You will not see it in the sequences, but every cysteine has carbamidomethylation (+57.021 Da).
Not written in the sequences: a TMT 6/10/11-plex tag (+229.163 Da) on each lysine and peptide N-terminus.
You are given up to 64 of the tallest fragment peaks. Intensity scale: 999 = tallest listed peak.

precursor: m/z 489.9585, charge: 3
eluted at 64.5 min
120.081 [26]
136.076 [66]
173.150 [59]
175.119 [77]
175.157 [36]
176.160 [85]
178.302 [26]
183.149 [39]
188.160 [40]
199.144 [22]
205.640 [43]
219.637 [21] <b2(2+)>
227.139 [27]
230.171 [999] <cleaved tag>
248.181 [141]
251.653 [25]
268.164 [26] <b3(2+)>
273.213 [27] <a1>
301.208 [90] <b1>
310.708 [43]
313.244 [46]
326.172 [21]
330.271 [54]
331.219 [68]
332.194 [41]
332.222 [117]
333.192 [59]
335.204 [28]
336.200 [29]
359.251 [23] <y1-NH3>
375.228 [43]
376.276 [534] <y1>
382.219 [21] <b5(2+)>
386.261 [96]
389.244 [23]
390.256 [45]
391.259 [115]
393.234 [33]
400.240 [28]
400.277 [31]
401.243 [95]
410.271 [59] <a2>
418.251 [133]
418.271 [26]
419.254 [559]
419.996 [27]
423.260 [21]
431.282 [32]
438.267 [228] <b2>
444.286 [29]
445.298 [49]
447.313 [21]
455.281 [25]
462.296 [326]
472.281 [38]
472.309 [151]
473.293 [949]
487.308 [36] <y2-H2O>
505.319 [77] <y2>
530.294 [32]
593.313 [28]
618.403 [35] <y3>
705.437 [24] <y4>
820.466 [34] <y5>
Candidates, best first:
#1 AHPLDSLEK	99%
Modifications: only the fixed ones; Calculated monoisotopic mass: 1466.8499 Da; Precursor mass error: +2.6 ppm; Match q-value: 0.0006; Species: Mus musculus; Measured neutral mass: 1466.854 Da; Residues the ladder does not order: none

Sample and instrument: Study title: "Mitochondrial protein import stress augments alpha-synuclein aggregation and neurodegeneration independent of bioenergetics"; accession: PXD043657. The sample was sourced from Mus musculus. Recorded for this sample: material: spinal cord, Triton X-100 insoluble fraction; extract: 0.5% Triton X-100 insoluble fraction. The protein sample was treated with trypsin for digestion. Recorded on Orbitrap Fusion Lumos.